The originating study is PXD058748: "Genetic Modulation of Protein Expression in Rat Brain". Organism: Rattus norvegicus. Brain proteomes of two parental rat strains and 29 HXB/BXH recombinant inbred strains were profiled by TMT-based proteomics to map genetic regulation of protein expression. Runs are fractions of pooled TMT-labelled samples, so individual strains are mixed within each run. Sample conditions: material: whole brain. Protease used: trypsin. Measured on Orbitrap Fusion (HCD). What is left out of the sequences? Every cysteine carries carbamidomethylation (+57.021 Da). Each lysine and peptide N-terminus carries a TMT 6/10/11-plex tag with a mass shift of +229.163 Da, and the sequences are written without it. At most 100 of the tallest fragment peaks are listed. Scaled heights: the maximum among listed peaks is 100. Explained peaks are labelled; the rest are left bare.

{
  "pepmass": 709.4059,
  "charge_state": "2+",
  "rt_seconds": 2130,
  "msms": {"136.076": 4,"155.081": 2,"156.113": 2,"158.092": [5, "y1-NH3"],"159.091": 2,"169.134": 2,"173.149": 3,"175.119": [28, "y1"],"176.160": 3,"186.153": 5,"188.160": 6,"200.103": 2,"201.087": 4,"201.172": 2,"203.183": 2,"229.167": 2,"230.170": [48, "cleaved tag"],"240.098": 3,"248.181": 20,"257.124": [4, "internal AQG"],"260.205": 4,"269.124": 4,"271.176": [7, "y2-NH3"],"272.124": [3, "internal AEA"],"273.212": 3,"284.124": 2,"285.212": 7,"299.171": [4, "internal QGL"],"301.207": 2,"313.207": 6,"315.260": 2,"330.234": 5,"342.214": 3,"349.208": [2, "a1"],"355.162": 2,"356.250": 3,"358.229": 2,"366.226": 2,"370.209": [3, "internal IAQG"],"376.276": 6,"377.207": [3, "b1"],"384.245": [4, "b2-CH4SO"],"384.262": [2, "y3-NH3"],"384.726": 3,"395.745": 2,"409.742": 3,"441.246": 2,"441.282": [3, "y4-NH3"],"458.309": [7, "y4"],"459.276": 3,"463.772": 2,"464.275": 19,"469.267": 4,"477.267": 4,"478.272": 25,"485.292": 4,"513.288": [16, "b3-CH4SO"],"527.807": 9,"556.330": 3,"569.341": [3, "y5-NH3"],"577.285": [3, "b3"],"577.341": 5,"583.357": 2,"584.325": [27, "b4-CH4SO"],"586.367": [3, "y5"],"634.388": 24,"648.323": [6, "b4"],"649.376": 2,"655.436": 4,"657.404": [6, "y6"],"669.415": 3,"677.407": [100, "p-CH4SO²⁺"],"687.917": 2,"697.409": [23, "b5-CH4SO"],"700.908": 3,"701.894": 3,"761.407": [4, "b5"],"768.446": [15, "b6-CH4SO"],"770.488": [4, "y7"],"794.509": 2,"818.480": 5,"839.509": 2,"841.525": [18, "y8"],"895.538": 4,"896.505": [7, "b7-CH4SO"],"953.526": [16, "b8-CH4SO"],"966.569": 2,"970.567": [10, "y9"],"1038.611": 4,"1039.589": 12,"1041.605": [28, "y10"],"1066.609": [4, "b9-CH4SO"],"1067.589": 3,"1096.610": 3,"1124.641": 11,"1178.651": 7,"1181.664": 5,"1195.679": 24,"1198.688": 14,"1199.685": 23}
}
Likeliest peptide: M[Oxidation]AEAIAQGLIR [0.99]
Formula: C58[13C]4H109N16[15N]O18S
Theoretical neutral mass: 1416.7962 Da
Precursor error: +0.8 ppm
Explained intensity: 53%
Backbone bonds with an ion: 8 of 10
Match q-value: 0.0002
Source protein: Pyrroline-5-carboxylate reductase 3 (Pycr3, Q5PQJ6)
Neutral mass: 1416.797 Da
Order not fixed by the main ion series: G8-I10